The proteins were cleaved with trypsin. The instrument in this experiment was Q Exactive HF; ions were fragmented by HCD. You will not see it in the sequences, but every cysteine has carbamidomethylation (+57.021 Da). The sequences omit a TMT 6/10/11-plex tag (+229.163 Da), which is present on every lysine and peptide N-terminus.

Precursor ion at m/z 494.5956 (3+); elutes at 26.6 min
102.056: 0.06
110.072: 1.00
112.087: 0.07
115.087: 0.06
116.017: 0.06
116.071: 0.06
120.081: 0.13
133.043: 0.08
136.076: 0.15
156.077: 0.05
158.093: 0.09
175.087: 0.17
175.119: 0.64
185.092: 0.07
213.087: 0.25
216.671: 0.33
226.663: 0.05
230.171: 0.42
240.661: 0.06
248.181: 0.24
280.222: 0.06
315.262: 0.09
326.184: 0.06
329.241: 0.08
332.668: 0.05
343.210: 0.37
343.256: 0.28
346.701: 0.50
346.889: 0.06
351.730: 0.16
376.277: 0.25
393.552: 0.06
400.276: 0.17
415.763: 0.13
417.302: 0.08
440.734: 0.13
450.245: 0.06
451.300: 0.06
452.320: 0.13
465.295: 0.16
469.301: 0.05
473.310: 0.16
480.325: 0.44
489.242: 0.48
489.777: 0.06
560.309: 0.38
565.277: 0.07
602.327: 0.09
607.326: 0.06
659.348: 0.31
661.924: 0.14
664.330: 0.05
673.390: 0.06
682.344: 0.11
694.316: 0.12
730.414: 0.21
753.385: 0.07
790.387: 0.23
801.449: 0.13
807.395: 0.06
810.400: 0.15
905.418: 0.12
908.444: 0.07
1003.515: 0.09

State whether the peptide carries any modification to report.
No, there is none to report.

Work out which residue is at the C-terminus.
Arginine, i.e. R.

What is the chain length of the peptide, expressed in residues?
12 amino acid residues.

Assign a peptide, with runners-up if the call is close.
LHPDMGIGGAER, 99%

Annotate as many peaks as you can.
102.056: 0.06 [imm E]
110.072: 1.00 [imm H]
112.087: 0.07 [imm R-NH3]
115.087: 0.06 [n/a]
116.017: 0.06 [n/a]
116.071: 0.06 [n/a]
120.081: 0.13 [n/a]
133.043: 0.08 [n/a]
136.076: 0.15 [n/a]
156.077: 0.05 [n/a]
158.093: 0.09 [y1-NH3]
175.087: 0.17 [n/a]
175.119: 0.64 [y1]
185.092: 0.07 [n/a]
213.087: 0.25 [n/a]
216.671: 0.33 [n/a]
226.663: 0.05 [n/a]
230.171: 0.42 [whole tag]
240.661: 0.06 [b2²⁺]
248.181: 0.24 [n/a]
280.222: 0.06 [n/a]
315.262: 0.09 [a1]
326.184: 0.06 [n/a]
329.241: 0.08 [n/a]
332.668: 0.05 [n/a]
343.210: 0.37 [n/a]
343.256: 0.28 [b1]
346.701: 0.50 [b4²⁺]
346.889: 0.06 [n/a]
351.730: 0.16 [n/a]
376.277: 0.25 [n/a]
393.552: 0.06 [n/a]
400.276: 0.17 [n/a]
415.763: 0.13 [n/a]
417.302: 0.08 [n/a]
440.734: 0.13 [b6²⁺]
450.245: 0.06 [n/a]
451.300: 0.06 [n/a]
452.320: 0.13 [a2]
465.295: 0.16 [n/a]
469.301: 0.05 [n/a]
473.310: 0.16 [n/a]
480.325: 0.44 [n/a]
489.242: 0.48 [y5]
489.777: 0.06 [n/a]
560.309: 0.38 [n/a]
565.277: 0.07 [n/a]
602.327: 0.09 [y6]
607.326: 0.06 [n/a]
659.348: 0.31 [y7]
661.924: 0.14 [n/a]
664.330: 0.05 [n/a]
673.390: 0.06 [n/a]
682.344: 0.11 [n/a]
694.316: 0.12 [n/a]
730.414: 0.21 [n/a]
753.385: 0.07 [n/a]
790.387: 0.23 [y8]
801.449: 0.13 [n/a]
807.395: 0.06 [n/a]
810.400: 0.15 [n/a]
905.418: 0.12 [y9]
908.444: 0.07 [n/a]
1003.515: 0.09 [n/a]

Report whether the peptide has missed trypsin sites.
Zero missed sites.